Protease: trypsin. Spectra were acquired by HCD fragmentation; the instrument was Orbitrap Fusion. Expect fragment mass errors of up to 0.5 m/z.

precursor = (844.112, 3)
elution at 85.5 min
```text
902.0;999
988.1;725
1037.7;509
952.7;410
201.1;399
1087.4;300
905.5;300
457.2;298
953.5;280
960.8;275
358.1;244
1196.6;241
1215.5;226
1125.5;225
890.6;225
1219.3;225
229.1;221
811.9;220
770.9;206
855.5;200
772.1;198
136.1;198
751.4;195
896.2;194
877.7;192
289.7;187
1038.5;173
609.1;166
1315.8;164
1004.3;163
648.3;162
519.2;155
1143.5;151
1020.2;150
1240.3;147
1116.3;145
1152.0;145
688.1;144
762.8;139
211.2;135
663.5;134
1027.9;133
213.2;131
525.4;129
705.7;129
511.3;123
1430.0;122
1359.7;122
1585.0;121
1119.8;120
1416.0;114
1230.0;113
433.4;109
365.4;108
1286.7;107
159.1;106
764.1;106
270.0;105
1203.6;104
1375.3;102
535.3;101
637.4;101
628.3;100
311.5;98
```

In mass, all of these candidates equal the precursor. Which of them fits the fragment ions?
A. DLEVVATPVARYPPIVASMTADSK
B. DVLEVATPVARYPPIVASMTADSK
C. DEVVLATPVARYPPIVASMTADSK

The peptide is DLEVVATPVARYPPIVASMTADSK (A).

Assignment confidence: secure, 99%
Ion assignments:
- 136.1: imm Y
- 201.1: a2
- 229.1: b2
- 358.1: b3
- 457.2: b4
- 609.1: y12^2+ or b6-18
- 811.9: b15^2+
- 902.0: y17^2+
- 952.7: y18^2+
- 988.1: y19^2+
- 1037.7: y20^2+
- 1087.4: y21^2+
- 1152.0: y22^2+